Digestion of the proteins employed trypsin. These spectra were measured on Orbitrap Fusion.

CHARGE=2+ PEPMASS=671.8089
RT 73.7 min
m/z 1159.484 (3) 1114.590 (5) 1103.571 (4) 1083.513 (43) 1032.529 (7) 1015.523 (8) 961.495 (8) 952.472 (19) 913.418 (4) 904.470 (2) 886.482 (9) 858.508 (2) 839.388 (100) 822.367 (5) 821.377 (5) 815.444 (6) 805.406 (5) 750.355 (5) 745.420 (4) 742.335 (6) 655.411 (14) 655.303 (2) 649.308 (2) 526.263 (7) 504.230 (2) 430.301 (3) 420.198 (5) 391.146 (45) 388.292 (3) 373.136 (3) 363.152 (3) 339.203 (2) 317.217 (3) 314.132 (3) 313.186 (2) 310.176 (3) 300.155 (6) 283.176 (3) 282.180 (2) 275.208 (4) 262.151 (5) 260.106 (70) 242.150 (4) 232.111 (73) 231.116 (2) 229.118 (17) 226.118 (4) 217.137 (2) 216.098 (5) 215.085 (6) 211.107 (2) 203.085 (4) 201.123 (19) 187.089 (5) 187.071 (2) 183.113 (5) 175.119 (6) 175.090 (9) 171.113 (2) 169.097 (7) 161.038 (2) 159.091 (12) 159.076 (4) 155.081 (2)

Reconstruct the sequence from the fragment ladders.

Precursor record: m/z 671.8089 | charge 2+ | neutral mass 1341.603 Da.

Take water plus a proton (19.018) as the start and read the y series from the C-terminus:
y1 175.119: +156.101 = R
y2 262.151: +87.032 = S
y4 526.263: +264.112 = perhaps T + Y (order unknown)
y5 655.303: +129.040 = E
y6 742.335: +87.032 = S
y7 839.388: +97.053 = P
y8 952.472: +113.084 = L/I
y9 1083.513: +131.041 = M
Subtracting the last y ion from MH+: 259.10 = perhaps C(+57.02) + V, or M + Q (order unknown)

b ladder from the N-terminus, baseline proton = 1.007:
b2 260.106: +259.099 = perhaps C(+57.02) + V, or M + Q (order unknown)
b3 391.146: +131.040 = M
b4 504.230: +113.084 = L/I

What the steps support is (259.099 Da)MLPSE(264.112 Da)SR; they leave the rest open. Any L could be I.

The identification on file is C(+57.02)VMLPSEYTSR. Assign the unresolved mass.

C(+57.02)V accounts for the 259.099 gap (calc. 259.099).
YT accounts for the 264.112 gap (calc. 264.111).
The peptide's calculated mass is 1341.606 Da.

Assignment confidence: confident
Assigned peaks:
y7: 839.388
a2: 232.111
b2: 260.106
b3: 391.146
y9: 1083.513
y8: 952.472
y4: 526.263
y1: 175.119
y6: 742.335
y7-NH3: 822.367
y2: 262.151
y7-H2O: 821.377
y7²⁺: 420.198
b3-H2O: 373.136
a3: 363.152
int(PSE): 314.132
y5: 655.303
int(VM): 231.116
b4: 504.230
Probably mixed in: IADMYTAMNSAR [z=2] - b3 300.155, y6 649.308, y7 750.355, y8 913.418, y10 1159.484